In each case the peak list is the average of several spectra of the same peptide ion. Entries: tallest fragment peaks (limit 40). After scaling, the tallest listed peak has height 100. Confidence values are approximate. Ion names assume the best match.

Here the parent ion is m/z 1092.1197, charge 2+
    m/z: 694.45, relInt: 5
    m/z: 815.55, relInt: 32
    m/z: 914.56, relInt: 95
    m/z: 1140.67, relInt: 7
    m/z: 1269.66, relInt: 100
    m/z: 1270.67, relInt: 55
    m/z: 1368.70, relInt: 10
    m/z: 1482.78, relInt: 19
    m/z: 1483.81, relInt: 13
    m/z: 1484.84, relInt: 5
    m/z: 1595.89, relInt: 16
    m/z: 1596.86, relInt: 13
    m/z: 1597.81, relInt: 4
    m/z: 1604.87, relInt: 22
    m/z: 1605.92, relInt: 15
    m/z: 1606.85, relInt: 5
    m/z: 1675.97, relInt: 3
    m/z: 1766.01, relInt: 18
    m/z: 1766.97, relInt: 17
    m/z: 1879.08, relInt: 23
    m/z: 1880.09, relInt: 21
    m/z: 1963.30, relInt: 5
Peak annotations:
m/z 694.45: y4
m/z 1269.66: y8
m/z 1368.70: y9 +V
m/z 1482.78: y10 +N
m/z 1595.89: y11 +I
m/z 1766.01: y13 +GI
m/z 815.55: b5
m/z 914.56: b6 +V
m/z 1140.67: b8 +PE
m/z 1604.87: b11 +WYD
m/z 1675.97: b12 +A
m/z 1270.67: y8 iso1
m/z 1483.81: y10 iso1
m/z 1596.86: y11 iso1
m/z 1605.92: b11 iso1
m/z 1766.97: y13 iso1
Proposed peptide: (itraq8)-IGIINVPEWYDAGK(itraq8) (secure, 99%)
Chemical formula: C88[13C]14H159N23[15N]2O27; Backbone bonds with an ion: 9 of 13; Taxon: Arabidopsis thaliana

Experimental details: The specimen is from Arabidopsis thaliana. The spectra were recorded with CID fragmentation. Fragment m/z values are accurate only to about 0.5.